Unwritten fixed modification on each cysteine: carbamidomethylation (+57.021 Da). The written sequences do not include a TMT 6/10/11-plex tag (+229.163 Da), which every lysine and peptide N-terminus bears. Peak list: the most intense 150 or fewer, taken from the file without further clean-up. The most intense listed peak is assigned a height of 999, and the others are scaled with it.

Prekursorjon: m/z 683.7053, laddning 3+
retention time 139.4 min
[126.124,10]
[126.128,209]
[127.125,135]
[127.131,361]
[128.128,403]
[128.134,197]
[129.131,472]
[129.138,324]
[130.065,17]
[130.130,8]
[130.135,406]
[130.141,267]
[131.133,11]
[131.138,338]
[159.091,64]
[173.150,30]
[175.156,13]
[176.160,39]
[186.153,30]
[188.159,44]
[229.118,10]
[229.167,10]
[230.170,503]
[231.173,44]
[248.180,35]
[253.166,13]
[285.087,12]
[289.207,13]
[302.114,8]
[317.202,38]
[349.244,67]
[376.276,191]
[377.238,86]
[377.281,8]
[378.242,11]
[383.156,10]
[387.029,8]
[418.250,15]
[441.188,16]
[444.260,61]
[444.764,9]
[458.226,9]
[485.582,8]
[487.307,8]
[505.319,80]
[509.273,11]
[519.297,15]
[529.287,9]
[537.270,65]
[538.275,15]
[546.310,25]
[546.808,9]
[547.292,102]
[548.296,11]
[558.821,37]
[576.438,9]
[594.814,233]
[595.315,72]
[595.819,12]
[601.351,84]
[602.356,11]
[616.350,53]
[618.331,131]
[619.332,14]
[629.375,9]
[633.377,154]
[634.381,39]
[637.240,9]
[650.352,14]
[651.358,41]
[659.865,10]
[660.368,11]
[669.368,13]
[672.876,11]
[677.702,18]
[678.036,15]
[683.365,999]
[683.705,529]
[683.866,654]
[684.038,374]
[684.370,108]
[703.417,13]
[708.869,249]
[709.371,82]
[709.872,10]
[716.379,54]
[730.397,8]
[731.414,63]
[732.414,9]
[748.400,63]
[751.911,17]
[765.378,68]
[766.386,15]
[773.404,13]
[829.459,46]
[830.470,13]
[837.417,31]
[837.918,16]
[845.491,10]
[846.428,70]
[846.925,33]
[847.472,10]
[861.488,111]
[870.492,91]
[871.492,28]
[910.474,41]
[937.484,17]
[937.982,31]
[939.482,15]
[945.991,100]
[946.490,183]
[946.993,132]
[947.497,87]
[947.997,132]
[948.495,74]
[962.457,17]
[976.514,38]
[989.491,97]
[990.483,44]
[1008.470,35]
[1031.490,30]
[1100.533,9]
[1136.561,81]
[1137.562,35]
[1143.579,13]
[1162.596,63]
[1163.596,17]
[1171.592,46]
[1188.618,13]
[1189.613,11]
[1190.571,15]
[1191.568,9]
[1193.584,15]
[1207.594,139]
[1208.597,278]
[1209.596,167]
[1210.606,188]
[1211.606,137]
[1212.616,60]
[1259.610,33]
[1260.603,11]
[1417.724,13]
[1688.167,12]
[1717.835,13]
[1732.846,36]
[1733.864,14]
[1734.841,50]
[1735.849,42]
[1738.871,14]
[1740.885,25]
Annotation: precursor^3+ (683.705) | cleaved tag (230.170) | reporter ion (129.131) | reporter ion (130.135) | reporter ion (128.128) | precursor^3+ iso1 (684.038) | reporter ion (127.131) | reporter ion (131.138) | reporter ion (129.138) | reporter ion (130.141) | b10^2+ (708.869) | b8^2+ (594.814) | reporter ion (126.128) | reporter ion (128.134) | y1 (376.276) | y3 (633.377) | reporter ion (127.125) | b4 (618.331) | y5 (861.488) | precursor^3+ iso2 (684.370) | b3 (547.292) | b6-NH3 (870.492) | b10^2+ iso1 (709.371) | y2 (505.319) | b8^2+ iso1 (595.315) | imm W (159.091) | b5 (731.414) | y7 (1162.596) | y4 (748.400) | b6^2+ (444.260) | y3-NH3 (616.350) | b8-NH3 (1171.592) | cleaved tag iso1 (231.173) | b9^2+ (651.358) | y3 iso1 (634.381) | b1 (317.202) | y6 (976.514) | b12^2+ (837.417) | b6-NH3 iso1 (871.492) | precursor-H2O^3+ (677.702) | y10^2+ (751.911) | y7 iso1 (1163.596) | b12^2+ iso1 (837.918) | a3 (519.297) | precursor-H2O^3+ iso1 (678.036) | b2 (418.250) | b4 iso1 (619.332) | b8 (1188.618) | y2^2+ (253.166) | a1 (289.207) | a5 (703.417) | b8^2+ iso2 (595.819) | reporter ion (131.133) | b8 iso1 (1189.613) | b3 iso1 (548.296) | reporter ion (126.124) | b10^2+ iso2 (709.872) | b3-H2O (529.287) | b5 iso1 (732.414) | b6^2+ iso1 (444.764) | reporter ion (130.130) | y2-H2O (487.307) | y4-H2O (730.397) | y1 iso1 (377.281)
Candidate sequences:
- STEALRWDLDQEK (0.99)
Mods: only the fixed ones | Formula: C84[13C]8H147N21[15N]2O29 | Cleavages seen: 12 of 12 | Protein match: Envoplakin (EVPL, Q92817) | Residues: 1477-1489 | Protein's organism: Homo sapiens | Precursor neutral mass: 2048.094 Da

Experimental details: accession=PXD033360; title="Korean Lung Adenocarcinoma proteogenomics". Sample species: Homo sapiens. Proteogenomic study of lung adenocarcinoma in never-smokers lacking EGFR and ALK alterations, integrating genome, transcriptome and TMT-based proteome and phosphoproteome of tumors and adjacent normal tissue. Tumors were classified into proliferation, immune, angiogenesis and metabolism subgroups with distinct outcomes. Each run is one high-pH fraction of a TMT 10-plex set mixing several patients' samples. The sample: material: lung tissue; clinical group: never-smoker lung adenocarcinoma without EGFR or ALK alteration; extract: tryptic peptides, high-pH reversed-phase fraction, global proteome; fraction: 12. Proteins were proteolysed with trypsin. Peptides were fragmented with HCD and the spectra were recorded on Q Exactive.